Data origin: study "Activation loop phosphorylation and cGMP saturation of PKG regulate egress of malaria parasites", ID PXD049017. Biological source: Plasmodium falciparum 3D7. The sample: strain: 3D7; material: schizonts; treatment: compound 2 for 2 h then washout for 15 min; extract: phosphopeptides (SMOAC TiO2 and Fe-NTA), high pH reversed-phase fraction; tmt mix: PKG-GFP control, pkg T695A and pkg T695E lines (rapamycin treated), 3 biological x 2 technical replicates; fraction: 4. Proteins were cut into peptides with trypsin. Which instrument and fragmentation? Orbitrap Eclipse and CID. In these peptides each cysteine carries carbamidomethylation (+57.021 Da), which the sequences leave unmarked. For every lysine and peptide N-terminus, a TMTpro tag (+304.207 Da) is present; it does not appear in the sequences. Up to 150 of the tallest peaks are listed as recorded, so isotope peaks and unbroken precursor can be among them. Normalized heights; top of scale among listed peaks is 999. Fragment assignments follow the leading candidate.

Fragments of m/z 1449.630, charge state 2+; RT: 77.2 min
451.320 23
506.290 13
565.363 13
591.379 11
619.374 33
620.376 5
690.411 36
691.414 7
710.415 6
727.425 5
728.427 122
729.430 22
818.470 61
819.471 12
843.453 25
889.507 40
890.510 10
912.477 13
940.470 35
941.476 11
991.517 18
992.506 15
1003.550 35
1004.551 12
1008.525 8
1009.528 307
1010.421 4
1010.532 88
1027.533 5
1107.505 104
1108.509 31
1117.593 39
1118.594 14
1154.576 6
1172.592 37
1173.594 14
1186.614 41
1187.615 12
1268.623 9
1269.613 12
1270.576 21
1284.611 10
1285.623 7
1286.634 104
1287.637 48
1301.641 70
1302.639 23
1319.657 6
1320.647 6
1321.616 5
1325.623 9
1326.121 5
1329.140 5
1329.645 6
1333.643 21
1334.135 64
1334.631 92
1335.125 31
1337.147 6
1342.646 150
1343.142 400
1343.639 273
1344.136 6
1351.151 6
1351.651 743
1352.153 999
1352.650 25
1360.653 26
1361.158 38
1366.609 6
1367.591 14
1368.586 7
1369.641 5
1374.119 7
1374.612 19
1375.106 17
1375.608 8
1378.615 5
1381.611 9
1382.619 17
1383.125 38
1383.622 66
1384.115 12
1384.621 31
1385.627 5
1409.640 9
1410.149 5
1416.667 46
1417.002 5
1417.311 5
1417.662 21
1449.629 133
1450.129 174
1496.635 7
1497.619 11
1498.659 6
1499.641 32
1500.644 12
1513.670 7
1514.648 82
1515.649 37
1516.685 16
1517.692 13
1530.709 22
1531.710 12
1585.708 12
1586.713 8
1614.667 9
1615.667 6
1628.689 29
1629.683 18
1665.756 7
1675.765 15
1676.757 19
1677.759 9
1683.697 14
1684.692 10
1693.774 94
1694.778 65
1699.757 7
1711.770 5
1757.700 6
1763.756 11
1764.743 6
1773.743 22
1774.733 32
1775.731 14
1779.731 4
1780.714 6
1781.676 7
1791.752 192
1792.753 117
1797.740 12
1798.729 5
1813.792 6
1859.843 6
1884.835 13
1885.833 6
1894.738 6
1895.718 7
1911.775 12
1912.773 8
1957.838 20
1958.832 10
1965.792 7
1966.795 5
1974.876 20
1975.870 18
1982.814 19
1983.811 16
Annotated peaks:
  451.32 y1
  565.36 y2
  728.43 y3
  843.45 y4
  1107.51 y6
  1270.58 y7
  1499.64 y9
  1614.67 y10
  1781.68 y11
  1895.72 y12
  506.29 b2
  619.37 b3
  690.41 b4
  818.47 b5
  889.51 b6
  1003.55 b7
  1117.59 b8
  1514.65 b11
  1628.69 b12
  1791.75 b13
  710.42 y3-H2O
  912.48 y5-H3PO4
  1009.53 y6-H3PO4
  1172.59 y7-H3PO4
  1286.63 y8-H3PO4
  1366.61 y8-H2O
  1367.59 y8-NH3
  1516.69 y10-H3PO4
  1683.70 y11-H3PO4
  1797.74 y12-H3PO4
  1911.78 y13-H3PO4
  1982.81 y14-H3PO4
  1186.61 b9-H3PO4
  1301.64 b10-H3PO4
  1381.61 b10-H2O
  1416.67 b11-H3PO4
  1496.64 b11-H2O
  1497.62 b11-NH3
  1530.71 b12-H3PO4
  1693.77 b13-H3PO4
  1773.74 b13-H2O
  1774.73 b13-NH3
  1957.84 b15-H3PO4
  591.38 a3
  1763.76 a13
  1449.63 parent++
  620.38 b3 isotope
  691.41 b4 isotope
  729.43 y3 isotope
  819.47 b5 isotope
  890.51 b6 isotope
  1004.55 b7 isotope
  1010.53 y6-H3PO4 isotope
  1108.51 y6 isotope
  1118.59 b8 isotope
  1173.59 y7-H3PO4 isotope
  1187.62 b9-H3PO4 isotope
  1287.64 y8-H3PO4 isotope
  1302.64 b10-H3PO4 isotope
  1368.59 y8-NH3 isotope
  1417.66 b11-H3PO4 isotope
  1450.13 parent++ isotope
  1500.64 y9 isotope
  1515.65 b11 isotope
  1517.69 y10-H3PO4 isotope
  1531.71 b12-H3PO4 isotope
  1615.67 y10 isotope
  1629.68 b12 isotope
  1684.69 y11-H3PO4 isotope
  1694.78 b13-H3PO4 isotope
  1775.73 b13-NH3 isotope
  1792.75 b13 isotope
  1798.73 y12-H3PO4 isotope
  1912.77 y13-H3PO4 isotope
  1958.83 b15-H3PO4 isotope
  1983.81 y14-H3PO4 isotope
Possible peptides:
1) SNIAQANNS[+79.9663]DDNYPS[+79.9663]DYNK 99%
Share of listed intensity explained: 45%
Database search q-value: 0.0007